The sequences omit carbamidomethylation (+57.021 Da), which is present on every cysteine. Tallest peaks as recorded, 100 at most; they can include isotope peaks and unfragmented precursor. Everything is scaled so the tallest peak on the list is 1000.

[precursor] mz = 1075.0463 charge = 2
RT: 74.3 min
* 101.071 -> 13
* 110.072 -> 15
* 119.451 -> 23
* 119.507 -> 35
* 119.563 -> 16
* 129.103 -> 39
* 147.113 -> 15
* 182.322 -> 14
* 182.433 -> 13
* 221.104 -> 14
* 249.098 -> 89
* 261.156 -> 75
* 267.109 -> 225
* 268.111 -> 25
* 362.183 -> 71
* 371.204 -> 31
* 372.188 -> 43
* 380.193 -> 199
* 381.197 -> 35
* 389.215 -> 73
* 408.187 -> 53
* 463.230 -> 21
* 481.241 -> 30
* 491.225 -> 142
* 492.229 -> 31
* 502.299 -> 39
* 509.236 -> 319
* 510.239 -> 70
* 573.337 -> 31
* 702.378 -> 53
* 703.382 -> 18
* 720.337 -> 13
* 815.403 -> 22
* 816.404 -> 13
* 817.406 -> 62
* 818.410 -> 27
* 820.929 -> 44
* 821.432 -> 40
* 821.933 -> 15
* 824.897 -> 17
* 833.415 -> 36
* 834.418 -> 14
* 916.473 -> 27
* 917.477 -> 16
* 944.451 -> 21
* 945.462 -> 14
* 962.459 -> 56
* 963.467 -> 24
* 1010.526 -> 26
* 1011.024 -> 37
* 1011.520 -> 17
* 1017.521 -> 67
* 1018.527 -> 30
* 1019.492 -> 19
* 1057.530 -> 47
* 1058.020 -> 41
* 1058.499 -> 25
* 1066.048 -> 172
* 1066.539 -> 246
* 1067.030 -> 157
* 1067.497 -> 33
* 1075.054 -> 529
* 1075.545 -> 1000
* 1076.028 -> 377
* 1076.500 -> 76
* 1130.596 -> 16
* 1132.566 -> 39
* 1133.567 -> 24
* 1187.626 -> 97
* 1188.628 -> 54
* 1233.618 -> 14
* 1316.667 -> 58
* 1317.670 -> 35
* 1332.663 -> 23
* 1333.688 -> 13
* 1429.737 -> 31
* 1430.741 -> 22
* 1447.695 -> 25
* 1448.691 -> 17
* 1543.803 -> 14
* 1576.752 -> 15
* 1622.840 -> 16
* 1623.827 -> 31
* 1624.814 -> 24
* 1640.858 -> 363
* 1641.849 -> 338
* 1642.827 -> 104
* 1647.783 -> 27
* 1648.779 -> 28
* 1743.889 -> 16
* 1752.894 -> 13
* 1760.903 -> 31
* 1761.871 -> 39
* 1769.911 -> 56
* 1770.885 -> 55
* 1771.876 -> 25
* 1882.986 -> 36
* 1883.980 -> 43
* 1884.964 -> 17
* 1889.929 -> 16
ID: EHLEPNLEGLTVDEAIQNK
Match confidence: 0.99
Runners-up: none
PTMs: none
Calculated monoisotopic mass: 2148.0699 Da
Share of listed intensity explained: 59%
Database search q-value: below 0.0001
Peak labels: y15 = 1640.858; y15 iso1 = 1641.849; b4 = 509.236; parent-NH3^2 = 1066.539; b2 = 267.109; b3 = 380.193; parent-H2O^2 = 1066.048; b4-H2O = 491.225; y11 = 1187.626; b2-H2O = 249.098; y2 = 261.156; y3 = 389.215; b3-H2O = 362.183; b4 iso1 = 510.239; y9 = 1017.521; y7 = 817.406; y12 = 1316.667; b8 = 962.459; y16 = 1769.911; y11 iso1 = 1188.628; y6 = 702.378; y15^2 = 820.929; y3-NH3 = 372.188; y17 iso1 = 1883.980; y15^2 iso1 = 821.432; b10 = 1132.566; y1-H2O = 129.103; y4 = 502.299; y18^2 iso1 = 1011.024; b7 = 833.415; y17 = 1882.986; y12 iso1 = 1317.670; b3 iso1 = 381.197; y5 = 573.337; b4-H2O iso1 = 492.229; y3-H2O = 371.204; y15-NH3 = 1623.827; y13 = 1429.737; y9 iso1 = 1018.527; a4 = 481.241; b15 iso1 = 1648.779; y8 = 916.473; b15 = 1647.783; y7 iso1 = 818.410; y18^2 = 1010.526; b13 = 1447.695; b2 iso1 = 268.111; b10 iso1 = 1133.567; b8 iso1 = 963.467; b7-H2O = 815.403; y13 iso1 = 1430.741; b8-H2O = 944.451; b9 = 1019.492; y6 iso1 = 703.382; y18^2 iso2 = 1011.520; b13 iso1 = 1448.691; y15-H2O = 1622.840; y10 = 1130.596; y8 iso1 = 917.477; y1 = 147.113; y15^2 iso2 = 821.933; imm. H = 110.072; b14 = 1576.752; b11 = 1233.618; b8-H2O iso1 = 945.462; b7 iso1 = 834.418; y14 = 1543.803; b7-H2O iso1 = 816.404; b6 = 720.337; imm. Q = 101.071

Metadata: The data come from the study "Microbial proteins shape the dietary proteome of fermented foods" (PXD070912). Experimental condition: material: tempeh; extract: SDS lysate, S-Trap tryptic peptides. The proteins underwent trypsin digestion. Spectra were acquired by HCD fragmentation; the instrument was Orbitrap Exploris 480.